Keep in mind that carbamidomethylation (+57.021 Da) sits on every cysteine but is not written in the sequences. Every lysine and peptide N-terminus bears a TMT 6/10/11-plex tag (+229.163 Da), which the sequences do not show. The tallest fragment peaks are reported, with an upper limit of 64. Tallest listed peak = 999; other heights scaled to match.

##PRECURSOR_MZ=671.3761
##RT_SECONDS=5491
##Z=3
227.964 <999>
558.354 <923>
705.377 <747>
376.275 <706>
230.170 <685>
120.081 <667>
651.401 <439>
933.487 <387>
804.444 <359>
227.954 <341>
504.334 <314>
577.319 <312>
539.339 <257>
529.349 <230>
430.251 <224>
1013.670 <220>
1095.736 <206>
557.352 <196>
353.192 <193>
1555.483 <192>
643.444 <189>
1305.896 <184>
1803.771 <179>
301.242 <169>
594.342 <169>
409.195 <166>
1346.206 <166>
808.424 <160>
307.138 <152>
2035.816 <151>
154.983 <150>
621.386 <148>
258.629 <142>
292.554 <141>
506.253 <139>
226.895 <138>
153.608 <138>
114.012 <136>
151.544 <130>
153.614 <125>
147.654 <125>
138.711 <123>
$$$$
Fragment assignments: 376.275 (y1 +K); 504.334 (y2 +Q); 651.401 (y3 +F); 430.251 (b2 +AE); 577.319 (b3 +F); 705.377 (b4 +Q); 804.444 (b5 +V); 933.487 (b6 +E); 120.081 (Imm-F); 230.170 (tag ion)
Candidates, best first:
1. AEFQVELSEVFQK | 99%
Monoisotopic mass: 2011.1032 Da | Share of listed intensity explained: 41% | Bond coverage: 8 of 12 | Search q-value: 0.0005 | Source protein: Serpin 4 (Spn42Da, Q7K8Y5) | Species: Drosophila melanogaster | Observed mass: 2011.106 Da

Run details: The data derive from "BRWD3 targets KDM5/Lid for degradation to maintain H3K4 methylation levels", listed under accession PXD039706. Biological source: Drosophila melanogaster. Experimental condition: material: embryos; time: 18-24 h after egg laying; extract: anti-HA immunoprecipitation; mixed conditions: BRWD3-HA IP and Oregon-R control IP, 3 replicates each. Cleaved with trypsin. Data were collected with HCD fragmentation on Orbitrap Fusion.